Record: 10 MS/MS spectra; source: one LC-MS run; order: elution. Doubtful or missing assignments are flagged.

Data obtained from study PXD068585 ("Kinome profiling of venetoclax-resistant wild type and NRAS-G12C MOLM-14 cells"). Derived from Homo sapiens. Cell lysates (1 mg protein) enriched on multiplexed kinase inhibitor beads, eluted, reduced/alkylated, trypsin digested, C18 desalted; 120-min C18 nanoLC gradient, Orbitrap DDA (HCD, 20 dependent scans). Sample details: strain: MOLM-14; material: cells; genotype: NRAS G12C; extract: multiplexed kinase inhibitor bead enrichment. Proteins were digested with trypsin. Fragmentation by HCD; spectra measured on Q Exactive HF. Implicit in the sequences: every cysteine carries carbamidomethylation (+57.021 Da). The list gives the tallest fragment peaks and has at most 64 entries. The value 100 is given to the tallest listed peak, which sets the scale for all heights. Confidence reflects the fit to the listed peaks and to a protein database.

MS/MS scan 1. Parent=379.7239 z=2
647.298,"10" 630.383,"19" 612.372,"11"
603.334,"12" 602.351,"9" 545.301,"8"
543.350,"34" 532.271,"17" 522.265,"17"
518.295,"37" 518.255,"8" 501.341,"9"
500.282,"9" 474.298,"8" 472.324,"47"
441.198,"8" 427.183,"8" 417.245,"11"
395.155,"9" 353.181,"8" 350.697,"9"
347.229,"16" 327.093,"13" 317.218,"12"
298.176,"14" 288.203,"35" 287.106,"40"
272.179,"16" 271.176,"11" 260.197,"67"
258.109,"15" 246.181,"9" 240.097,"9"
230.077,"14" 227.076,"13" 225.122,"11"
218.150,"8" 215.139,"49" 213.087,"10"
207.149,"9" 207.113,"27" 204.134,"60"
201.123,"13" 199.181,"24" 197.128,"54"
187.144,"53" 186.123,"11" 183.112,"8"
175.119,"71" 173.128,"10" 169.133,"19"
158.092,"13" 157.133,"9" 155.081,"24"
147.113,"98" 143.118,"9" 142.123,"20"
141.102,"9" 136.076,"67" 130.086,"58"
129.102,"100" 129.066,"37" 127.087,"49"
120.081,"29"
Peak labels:
147.113 → y1 +K
260.197 → y2 +L
317.218 → y3 +G
501.341 → y5 +LA
630.383 → y6 +E
258.109 → b2 +QE
129.102 → y1-18
130.086 → y1-17
612.372 → y6-18
240.097 → b2-18
353.181 → b3-18
What it could be:
- QELAGLK | firm, 98%
Precursor error: -0.2 ppm
Explained intensity: 26%
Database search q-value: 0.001

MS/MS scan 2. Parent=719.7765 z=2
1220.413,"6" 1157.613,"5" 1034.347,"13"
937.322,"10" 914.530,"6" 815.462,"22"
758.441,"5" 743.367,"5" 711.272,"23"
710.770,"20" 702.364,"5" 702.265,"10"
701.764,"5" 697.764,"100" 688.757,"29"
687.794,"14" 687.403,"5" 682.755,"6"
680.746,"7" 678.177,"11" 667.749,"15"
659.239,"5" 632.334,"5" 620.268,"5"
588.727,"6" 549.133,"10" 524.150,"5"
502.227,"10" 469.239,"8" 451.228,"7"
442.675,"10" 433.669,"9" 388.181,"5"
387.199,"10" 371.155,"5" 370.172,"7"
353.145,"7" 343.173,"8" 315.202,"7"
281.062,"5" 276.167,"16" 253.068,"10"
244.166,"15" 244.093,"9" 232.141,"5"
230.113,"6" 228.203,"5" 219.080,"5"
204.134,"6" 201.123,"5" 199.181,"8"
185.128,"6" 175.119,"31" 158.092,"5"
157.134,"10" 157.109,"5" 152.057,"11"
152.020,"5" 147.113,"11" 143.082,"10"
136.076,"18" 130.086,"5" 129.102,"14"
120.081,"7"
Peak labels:
175.119 → y1 +R
276.167 → y2 +T
632.334 → y5 +INE
219.080 → b2 +SM
549.133 → b4 +YE(ca)
678.177 → b5 +E
1034.347 → b8 +EIN
157.109 → y1-18
158.092 → y1-17
387.199 → y3-18
388.181 → y3-17
502.227 → y4-17
743.367 → y6-18
667.749 → y10-17^2+
710.770 → p-18^2+
711.272 → p-17^2+
136.076 → imm(Y)
What it could be:
- SMYEEEINETR and a calcium ion in place of two protons (+37.947 Da), position not fixed by the fragments | good, 90%

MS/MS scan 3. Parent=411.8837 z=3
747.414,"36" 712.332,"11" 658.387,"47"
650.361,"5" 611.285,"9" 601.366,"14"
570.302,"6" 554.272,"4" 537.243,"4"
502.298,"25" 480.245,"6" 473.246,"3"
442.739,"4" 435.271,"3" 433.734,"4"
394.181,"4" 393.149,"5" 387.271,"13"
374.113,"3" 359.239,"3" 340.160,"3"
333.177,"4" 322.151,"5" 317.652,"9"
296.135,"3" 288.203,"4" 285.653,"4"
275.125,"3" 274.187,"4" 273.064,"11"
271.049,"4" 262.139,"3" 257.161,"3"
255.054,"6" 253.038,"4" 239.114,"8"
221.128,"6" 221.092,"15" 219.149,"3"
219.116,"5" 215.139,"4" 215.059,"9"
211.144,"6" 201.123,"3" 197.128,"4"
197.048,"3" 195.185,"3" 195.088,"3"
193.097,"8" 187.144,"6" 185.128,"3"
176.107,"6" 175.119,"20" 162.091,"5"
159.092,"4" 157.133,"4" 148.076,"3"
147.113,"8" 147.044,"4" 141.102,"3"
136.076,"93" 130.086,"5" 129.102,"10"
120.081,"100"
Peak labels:
175.119 → y1 +R
288.203 → y2 +L
435.271 → y3 +F
650.361 → y5 +SQ
747.414 → y6 +P
442.739 → y7^2+ +H
433.734 → y7-18^2+
221.128 → a2
322.151 → int HPS
340.160 → int TTH
120.081 → imm(F)
What it could be:
- FTTHPSQFLR | good, 85%
Precursor error: -0.8 ppm
Explained intensity: 30%
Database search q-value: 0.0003

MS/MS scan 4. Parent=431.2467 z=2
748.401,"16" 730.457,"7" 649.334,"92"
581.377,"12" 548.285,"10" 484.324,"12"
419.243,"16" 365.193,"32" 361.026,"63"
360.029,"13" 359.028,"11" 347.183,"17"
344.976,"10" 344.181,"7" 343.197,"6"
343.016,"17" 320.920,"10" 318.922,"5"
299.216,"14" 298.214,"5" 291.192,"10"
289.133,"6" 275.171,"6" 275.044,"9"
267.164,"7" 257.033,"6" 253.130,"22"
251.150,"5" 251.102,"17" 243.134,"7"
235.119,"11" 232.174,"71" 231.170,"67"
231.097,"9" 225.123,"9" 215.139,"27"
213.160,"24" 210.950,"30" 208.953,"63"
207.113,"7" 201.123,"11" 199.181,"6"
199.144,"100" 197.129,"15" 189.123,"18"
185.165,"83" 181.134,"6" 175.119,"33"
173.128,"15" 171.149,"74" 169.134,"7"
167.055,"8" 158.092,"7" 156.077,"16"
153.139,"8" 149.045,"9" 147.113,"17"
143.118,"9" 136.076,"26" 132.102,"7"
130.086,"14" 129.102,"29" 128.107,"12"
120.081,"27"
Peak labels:
175.119 → y1 +R
419.243 → y3 +LM
548.285 → y4 +E
649.334 → y5 +T
748.401 → y6 +V
213.160 → b2 +LV
158.092 → y1-17
289.133 → y2-17
185.165 → a2
344.181 → int TEL
What it could be:
- LVTELMR | good, 95%
Precursor error: -0.1 ppm
Explained intensity: 22%
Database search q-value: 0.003

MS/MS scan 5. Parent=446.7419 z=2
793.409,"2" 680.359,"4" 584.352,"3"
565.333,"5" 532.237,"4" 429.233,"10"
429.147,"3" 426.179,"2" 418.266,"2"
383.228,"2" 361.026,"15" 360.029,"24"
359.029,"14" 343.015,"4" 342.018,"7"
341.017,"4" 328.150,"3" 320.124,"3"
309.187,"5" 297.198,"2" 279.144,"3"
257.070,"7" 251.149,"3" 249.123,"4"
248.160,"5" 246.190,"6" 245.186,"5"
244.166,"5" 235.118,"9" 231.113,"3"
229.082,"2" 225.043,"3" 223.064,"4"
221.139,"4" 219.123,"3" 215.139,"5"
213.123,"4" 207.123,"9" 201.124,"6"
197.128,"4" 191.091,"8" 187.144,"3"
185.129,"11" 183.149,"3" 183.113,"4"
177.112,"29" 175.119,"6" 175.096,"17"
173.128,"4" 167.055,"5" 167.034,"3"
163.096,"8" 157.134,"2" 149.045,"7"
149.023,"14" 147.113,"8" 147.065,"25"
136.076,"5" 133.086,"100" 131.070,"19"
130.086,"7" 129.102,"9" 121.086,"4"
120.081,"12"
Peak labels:
147.113 → y1 +K
248.160 → y2 +T
418.266 → y4 +GL
565.333 → y5 +F
680.359 → y6 +D
213.123 → b2 +(+26)-VS
328.150 → b3 +D
532.237 → b5 +FG
129.102 → y1-18
130.086 → y1-17
201.124 → y4-17^2+
185.129 → a2
120.081 → imm(F)
What it could be:
- (+26)-VSDFGLTK | speculative, 35%

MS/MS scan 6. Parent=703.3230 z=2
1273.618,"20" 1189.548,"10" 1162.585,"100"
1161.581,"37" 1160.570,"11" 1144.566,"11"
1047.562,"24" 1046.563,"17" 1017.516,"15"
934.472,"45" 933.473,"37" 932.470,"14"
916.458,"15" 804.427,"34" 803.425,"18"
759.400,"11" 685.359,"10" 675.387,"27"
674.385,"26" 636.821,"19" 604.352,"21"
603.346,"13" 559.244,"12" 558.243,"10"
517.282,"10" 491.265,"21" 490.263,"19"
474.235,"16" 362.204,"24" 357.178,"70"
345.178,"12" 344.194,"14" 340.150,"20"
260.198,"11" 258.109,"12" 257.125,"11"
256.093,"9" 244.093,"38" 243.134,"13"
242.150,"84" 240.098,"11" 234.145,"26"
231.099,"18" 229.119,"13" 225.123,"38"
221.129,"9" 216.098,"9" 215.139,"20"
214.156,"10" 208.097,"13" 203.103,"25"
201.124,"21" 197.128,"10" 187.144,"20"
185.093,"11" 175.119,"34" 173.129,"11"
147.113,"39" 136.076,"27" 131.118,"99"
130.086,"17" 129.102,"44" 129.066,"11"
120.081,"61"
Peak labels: nothing assigned
What it could be: no reliable match

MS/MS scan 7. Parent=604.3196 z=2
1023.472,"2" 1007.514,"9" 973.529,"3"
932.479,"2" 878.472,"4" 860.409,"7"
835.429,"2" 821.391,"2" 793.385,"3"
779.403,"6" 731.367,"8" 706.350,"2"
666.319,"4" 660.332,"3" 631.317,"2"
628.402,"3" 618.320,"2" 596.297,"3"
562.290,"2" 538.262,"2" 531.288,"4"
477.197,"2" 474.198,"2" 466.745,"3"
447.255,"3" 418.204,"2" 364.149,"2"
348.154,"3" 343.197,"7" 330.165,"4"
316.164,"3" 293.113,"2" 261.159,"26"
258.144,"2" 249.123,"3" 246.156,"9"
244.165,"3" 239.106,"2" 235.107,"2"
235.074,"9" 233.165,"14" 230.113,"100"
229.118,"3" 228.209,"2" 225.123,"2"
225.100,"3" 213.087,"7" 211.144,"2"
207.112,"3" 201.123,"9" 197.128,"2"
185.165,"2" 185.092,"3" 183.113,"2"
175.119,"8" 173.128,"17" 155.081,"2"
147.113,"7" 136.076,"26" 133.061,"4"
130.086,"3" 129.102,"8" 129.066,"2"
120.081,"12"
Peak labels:
175.119 → y1 +R
538.262 → y4 +EFS
666.319 → y5 +Q
779.403 → y6 +L
878.472 → y7 +V
1007.514 → y8 +E
201.123 → b2 +TV
330.165 → b3 +E
183.113 → b2-18
173.128 → a2
120.081 → imm(F)
What it could be:
- TVEVLQEFSR | good, 90%
Precursor error: +0.2 ppm
Explained intensity: 19%
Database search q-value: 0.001

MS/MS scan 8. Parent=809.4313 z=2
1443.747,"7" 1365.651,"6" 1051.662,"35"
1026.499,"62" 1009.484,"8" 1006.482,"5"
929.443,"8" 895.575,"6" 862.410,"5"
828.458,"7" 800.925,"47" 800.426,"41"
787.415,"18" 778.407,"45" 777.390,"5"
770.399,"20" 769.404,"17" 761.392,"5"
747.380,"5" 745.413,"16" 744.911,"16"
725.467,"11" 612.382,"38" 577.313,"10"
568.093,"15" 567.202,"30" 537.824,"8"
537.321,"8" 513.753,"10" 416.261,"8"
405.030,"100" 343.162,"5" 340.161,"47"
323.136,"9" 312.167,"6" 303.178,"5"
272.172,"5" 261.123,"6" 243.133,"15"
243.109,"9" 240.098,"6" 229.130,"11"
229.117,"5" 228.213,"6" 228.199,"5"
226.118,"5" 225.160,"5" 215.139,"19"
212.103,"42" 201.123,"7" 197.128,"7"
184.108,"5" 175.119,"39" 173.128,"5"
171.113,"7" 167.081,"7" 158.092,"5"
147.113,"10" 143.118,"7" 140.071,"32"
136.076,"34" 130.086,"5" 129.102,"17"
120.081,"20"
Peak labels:
175.119 → y1 +R
303.178 → y2 +Q
416.261 → y3 +L
612.382 → y5 +PV
725.467 → y6 +I
895.575 → y8 +AV
1051.662 → y10 +GV
744.911 → y14^2+
567.202 → b5
1006.482 → b10
1443.747 → b14
158.092 → y1-17
240.098 → b2-18
800.426 → p-18^2+
800.925 → p-17^2+
745.413 → y14^2+ M+1
What it could be:
- EQTADGVAVIPVLQR + a sodium ion in place of a proton (+21.982 Da) (site open) | good, 90%

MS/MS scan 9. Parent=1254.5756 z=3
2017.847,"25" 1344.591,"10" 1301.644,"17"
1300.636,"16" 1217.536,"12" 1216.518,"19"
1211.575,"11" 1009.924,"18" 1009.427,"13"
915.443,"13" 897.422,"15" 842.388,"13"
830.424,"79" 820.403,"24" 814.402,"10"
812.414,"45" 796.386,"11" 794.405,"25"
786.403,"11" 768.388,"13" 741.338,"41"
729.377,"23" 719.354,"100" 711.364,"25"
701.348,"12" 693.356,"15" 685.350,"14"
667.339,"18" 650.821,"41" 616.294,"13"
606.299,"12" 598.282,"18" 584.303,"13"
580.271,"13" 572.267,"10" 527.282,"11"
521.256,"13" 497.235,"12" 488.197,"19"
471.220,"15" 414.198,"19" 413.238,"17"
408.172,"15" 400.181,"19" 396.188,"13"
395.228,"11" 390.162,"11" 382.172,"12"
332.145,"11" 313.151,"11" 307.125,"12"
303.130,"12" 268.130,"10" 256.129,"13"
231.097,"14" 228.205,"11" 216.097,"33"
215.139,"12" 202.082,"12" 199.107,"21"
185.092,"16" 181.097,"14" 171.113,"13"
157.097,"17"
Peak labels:
307.125 → y3 +NSS
408.172 → y4 +T
521.256 → y5 +L
719.354 → y7 +PT
820.403 → y8 +T
1344.591 → y13
2017.847 → y19
185.092 → b2 +SP
256.129 → b3 +A
313.151 → b4 +G
414.198 → b5 +T
616.294 → b7 +TT
729.377 → b8 +L
830.424 → b9 +T
1300.636 → b14
390.162 → y4-18
701.348 → y7-18
396.188 → b5-18
497.235 → b6-18
598.282 → b7-18
711.364 → b8-18
812.414 → b9-18
157.097 → a2
171.113 → int TP-28
181.097 → int TP-18
199.107 → int TP
202.082 → int NS
215.139 → int TL
216.097 → int SQ
231.097 → int TE
303.130 → int SSQ
332.145 → int TET
400.181 → int PSSQ
413.238 → int TLTP
471.220 → int PSSQA
488.197 → int PTSSD
527.282 → int PTLTN
584.303 → int PSSQAL
1301.644 → b14 M+1
What it could be:
- SPAGTTTLTPSSQALTETPTSSDWQSTDATPTLTNSS and a sodium ion in place of a proton (+21.982 Da), position not fixed by the fragments | tentative, 40%

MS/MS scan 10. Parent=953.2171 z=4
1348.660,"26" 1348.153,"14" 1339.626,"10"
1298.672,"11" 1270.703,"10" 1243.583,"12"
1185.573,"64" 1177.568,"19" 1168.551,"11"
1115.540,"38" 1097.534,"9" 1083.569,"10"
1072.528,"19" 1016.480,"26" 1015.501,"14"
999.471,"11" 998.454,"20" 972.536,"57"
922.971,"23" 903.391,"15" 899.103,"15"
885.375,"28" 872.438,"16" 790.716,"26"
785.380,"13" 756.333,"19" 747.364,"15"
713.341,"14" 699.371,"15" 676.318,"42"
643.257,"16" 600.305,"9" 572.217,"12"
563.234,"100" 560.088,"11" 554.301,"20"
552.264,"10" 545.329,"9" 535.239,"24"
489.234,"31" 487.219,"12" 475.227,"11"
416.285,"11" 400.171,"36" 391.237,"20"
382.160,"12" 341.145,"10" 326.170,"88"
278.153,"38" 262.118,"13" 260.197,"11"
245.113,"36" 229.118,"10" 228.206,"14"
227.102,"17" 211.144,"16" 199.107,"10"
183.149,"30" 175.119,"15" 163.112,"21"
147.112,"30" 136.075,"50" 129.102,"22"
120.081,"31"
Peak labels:
147.112 → y1 +K
260.197 → y2 +L
416.285 → y4 +GV
545.329 → y5 +E
972.536 → y9
1270.703 → y12 +GLQ
872.438 → y17^2+
922.971 → y18^2+ +T
1015.501 → y20^2+ +GQ
1072.528 → y21^2+ +N
1185.573 → y23^2+ +PE
790.716 → y23^3+
1348.153 → y26^2+ +PLD
899.103 → y26^3+
227.102 → b2 +EP
903.391 → b7
1016.480 → b8 +L
1115.540 → b9 +V
129.102 → y1-18
1083.569 → y10-17
1339.626 → y26-17^2+
756.333 → b6-18
885.375 → b7-18
998.454 → b8-18
1097.534 → b9-18
199.107 → a2
326.170 → int PLD
341.145 → int PEN
487.219 → int PLM(ox)E
489.234 → int M(ox)ELV
552.264 → int PLDPE
600.305 → int PLM(ox)EL
699.371 → int PLM(ox)ELV
1348.660 → y26^2+ M+1
What it could be:
- EPW(kyn)PLM(ox)ELVPLDPENGQTSGEEAGLQPSKDEGVLK | speculative, 35%